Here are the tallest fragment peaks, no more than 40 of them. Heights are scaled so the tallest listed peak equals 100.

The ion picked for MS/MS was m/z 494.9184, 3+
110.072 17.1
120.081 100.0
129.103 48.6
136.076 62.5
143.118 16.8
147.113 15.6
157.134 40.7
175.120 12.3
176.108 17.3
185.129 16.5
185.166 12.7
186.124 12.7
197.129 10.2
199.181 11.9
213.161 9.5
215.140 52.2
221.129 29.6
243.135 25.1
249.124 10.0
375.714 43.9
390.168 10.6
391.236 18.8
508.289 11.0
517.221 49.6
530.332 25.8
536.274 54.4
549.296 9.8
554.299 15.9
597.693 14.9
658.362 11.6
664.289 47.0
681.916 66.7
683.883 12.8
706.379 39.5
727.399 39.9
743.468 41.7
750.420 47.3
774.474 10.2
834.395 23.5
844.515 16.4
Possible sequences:
1. RAC(+57.02)EFLGLPYEK (confident, 99%)
Elemental formula: C67H103N17O19S
Precursor mass error: -0.2 ppm
Intensity explained: 40%
Backbone bonds with an ion: 6 of 11
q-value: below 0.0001
Fragment assignments: Imm-F 120.081 | Imm-Y 136.076 | y4+ 536.274 | b4+ 517.221 | y1-H2O+ 129.103 | b5+ 664.289 | y6+ 706.379 | b7+ 834.395 | y1+ 147.113 | internal PYE 390.168

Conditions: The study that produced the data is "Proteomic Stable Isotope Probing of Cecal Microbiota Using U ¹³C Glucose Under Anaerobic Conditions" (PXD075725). The proteins were cleaved with trypsin. The mass spectrometer used was Orbitrap Fusion Lumos, with HCD as the fragmentation method.